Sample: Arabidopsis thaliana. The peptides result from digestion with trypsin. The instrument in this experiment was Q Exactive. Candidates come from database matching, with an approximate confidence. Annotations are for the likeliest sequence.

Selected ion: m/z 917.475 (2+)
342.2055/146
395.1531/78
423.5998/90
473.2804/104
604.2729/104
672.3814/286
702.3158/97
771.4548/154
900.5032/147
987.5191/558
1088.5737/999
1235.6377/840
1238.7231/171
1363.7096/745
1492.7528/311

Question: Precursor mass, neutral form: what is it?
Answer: 1832.935 Da, the result of (m/z minus 1.00728) times 2.

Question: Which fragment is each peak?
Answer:
473.28 y4
672.38 y6 +AQ
771.45 y7 +V
900.50 y8 +E
987.52 y9 +S
1088.57 y10 +T
1235.64 y11 +F
1363.71 y12 +Q
1492.75 y13 +E
342.21 b3 +DLL

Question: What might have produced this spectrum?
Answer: DLLEQFTSEVAQLQGR - near certain, 99%